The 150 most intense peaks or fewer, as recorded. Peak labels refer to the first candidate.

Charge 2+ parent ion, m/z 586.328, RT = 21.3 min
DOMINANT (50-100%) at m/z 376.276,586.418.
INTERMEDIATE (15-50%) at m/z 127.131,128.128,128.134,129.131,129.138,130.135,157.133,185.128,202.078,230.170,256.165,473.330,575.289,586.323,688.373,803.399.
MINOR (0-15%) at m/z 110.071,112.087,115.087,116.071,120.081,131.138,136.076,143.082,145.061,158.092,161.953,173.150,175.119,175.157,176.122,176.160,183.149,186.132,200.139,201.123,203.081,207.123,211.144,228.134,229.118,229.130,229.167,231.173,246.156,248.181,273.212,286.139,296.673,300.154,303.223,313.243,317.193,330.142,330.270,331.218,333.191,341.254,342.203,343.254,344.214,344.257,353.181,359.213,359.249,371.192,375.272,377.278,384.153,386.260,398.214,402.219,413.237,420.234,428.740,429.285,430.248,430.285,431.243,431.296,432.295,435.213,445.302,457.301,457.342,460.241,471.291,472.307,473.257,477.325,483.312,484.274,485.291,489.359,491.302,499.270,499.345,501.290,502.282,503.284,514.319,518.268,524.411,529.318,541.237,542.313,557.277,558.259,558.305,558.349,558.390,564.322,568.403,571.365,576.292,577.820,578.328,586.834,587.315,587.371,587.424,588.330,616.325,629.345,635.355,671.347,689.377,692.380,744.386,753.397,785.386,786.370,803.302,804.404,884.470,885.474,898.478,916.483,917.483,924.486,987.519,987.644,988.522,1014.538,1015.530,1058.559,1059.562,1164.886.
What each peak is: 175.119: y1 +R, 246.156: y2 +A, 317.193: y3 +A, 518.268: y5 +SN, 575.289: y6 +G, 688.373: y7 +I, 803.399: y8 +D, 916.483: y9 +I, 987.519: y10 +A, 1058.559: y11 +A, 185.128: b2 +IA, 256.165: b3 +A, 484.274: b5 +ID, 158.092: y1-NH3, 229.130: y2-NH3, 557.277: y6-H2O, 558.259: y6-NH3, 671.347: y7-NH3, 785.386: y8-H2O, 786.370: y8-NH3, 898.478: y9-H2O, 157.133: a2, 586.323: parent++, 115.087: internal AA-CO, 143.082: internal AA, 145.061: internal GS, 201.123: internal ID-CO, 229.118: internal ID, 286.139: internal DIG, 300.154: internal AID, 330.142: internal GSNA, 342.203: internal IDI, 371.192: internal AAID, 413.237: internal AIDI, 112.087: imm. R-NH3, 127.131: tag reporter, 128.128: tag reporter, 128.134: tag reporter, 129.131: tag reporter, 129.138: tag reporter, 130.135: tag reporter, 131.138: tag reporter, 176.122: y1 M+1, 186.132: b2 M+1, 576.292: y6 M+1, 689.377: y7 M+1, 804.404: y8 M+1, 917.483: y9 M+1, 988.522: y10 M+1, 1059.562: y11 M+1
Putative IDs:
- IAAIDIGSNAAR	90%
Formula: C49H86N16O17 | Matched intensity: 50% | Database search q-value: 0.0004 | Neutral mass: 1170.641 Da

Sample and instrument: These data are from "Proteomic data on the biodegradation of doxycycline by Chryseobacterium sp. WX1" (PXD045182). Origin (species): Chryseobacterium sp. P567. The sample: strain: WX1; material: cells; time: 24 h; medium: doxycycline degradation medium. Digestion protease: trypsin. Spectra were recorded on Orbitrap Exploris 480 using HCD fragmentation.